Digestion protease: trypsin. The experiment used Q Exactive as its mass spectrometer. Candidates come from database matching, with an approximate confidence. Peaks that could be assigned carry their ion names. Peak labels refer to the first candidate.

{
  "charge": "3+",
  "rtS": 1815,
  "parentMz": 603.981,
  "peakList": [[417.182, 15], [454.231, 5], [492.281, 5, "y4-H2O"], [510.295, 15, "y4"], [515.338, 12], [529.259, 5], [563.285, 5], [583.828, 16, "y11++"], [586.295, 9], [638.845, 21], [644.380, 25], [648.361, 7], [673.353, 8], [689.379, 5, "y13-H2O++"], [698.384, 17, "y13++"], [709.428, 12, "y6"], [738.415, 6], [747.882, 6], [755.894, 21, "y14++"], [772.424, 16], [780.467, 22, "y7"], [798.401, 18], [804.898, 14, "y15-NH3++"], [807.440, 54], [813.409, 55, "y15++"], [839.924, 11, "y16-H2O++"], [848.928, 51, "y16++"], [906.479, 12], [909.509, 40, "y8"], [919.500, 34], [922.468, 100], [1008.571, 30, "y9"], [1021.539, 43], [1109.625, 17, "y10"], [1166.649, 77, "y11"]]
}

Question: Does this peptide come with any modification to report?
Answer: Nope.

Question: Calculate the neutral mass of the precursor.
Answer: It comes to 1808.921 Da, via (m/z − 1.00728) × 3.

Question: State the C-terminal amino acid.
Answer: Lysine, i.e. K.

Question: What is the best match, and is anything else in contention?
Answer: LADDTQGTVEAAKYLSK
How sure: confident, 99%

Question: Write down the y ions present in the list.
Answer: y4, y6, y7, y8, y9, y10, y11, y13, y14, y15 and y16.

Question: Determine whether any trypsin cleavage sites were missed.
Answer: The peptide has 1, after K13.

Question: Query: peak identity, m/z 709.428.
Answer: The ion at m/z 709.428 is y6, corresponding to the last 6 residues (AKYLSK), charge 1+.

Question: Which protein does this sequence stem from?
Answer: Transaldolase (AN1_LOCUS22108, A0A654G0W2), residues 183 to 199; it is shared, with other genes numbering 1.